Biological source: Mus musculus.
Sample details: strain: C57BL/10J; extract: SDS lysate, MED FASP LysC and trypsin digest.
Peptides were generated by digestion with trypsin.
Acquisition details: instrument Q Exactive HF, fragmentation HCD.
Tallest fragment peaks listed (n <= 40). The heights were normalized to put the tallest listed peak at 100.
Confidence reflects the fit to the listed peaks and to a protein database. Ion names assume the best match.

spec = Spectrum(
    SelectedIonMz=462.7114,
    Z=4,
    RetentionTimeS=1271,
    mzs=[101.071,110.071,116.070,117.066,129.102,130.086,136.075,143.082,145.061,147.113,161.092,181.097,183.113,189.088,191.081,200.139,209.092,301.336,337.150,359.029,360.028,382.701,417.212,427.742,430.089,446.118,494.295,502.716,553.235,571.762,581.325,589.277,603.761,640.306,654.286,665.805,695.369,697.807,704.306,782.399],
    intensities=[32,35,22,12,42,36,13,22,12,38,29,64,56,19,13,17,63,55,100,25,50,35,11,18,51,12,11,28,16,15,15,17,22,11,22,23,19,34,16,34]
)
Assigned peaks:
y1	147.113
y5	589.277
y6	704.306
y8^2	502.716
y9^2	553.235
y10^2	603.761
y11^2	654.286
y12^2	697.807
y1-H2O	129.102
y1-NH3	130.086
y2-NH3^2	116.070
y6-CH4SO	640.306
y10-CH4SO^2	571.762
y12-CH4SO^2	665.805
b2-H2O	209.092
b3-H2O	337.150
Imm-Q	101.071
Imm-H	110.071
Imm-Y	136.075
Suggested sequence: EPQVSTTTHYN[Deamidated]HM[Oxidation]GTK
Est. probability: 90%
Could also be: EPQVSTTTHYN[Deamidated]H[Oxidation]MGTK 10%
Modifications: deamidation on N11 and oxidation on M13; Precursor error: +0.5 ppm; Matched intensity: 50%; Bonds covered: 8 of 15; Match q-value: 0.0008; Protein's organism: Mus musculus; Observed mass: 1846.816 Da